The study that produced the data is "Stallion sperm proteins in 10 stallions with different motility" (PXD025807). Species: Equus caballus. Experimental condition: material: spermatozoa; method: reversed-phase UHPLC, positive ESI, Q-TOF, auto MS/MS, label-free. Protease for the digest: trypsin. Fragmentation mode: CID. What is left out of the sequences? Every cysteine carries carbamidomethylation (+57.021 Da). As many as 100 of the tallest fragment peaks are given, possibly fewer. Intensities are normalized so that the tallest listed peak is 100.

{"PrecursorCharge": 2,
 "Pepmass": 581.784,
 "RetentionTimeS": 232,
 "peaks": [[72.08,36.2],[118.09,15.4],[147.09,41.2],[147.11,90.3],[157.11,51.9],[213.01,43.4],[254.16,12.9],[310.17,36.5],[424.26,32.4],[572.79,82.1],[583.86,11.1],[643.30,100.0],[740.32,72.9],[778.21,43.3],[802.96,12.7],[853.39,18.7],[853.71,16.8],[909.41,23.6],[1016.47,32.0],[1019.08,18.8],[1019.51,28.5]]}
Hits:
* RPPNCDIYK - 0.90
PTMs: only the fixed ones; Chemical formula: C50H79N15O15S; Explained intensity: 45%; Backbone bonds with an ion: 4 of 8; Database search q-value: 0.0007; Taxon: Equus caballus
Interpreted peaks:
147.11 y1
254.16 b2
310.17 y2
572.79 parent-H2O++
740.32 b6
853.39 b7
909.41 y7
1016.47 b8